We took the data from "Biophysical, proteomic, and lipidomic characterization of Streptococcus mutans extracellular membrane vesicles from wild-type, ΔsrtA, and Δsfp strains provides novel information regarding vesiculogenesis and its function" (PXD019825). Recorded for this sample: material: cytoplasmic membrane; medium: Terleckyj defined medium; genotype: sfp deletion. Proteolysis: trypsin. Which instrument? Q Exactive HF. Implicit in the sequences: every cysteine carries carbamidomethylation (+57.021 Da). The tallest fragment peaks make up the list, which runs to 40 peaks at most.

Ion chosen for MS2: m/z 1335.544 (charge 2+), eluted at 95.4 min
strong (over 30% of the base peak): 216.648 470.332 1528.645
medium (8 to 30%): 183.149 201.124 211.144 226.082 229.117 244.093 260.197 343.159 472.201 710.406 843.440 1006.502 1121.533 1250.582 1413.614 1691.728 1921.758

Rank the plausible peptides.
DLNENYDDYDYEDYDEEPIIK - 0.99

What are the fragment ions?
183.149 internal-PI-CO | 201.124 a2 | 211.144 internal-PI | 226.082 internal-NE-H2O | 229.117 b2 | 244.093 internal-NE | 260.197 y2 | 343.159 b3 | 470.332 y4 | 472.201 b4 | 710.406 y6-H2O | 843.440 y7 | 1006.502 y8 | 1121.533 y9 | 1250.582 y10 | 1528.645 y12 | 1691.728 y13 | 1921.758 y15

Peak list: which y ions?
y2, y4, y7, y8, y9, y10, y12, y13 and y15.

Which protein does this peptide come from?
Cell wall synthase accessory phosphoprotein MacP (macP, A0AAX1K373), residues 50 to 70.

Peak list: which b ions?
b2, b3 and b4.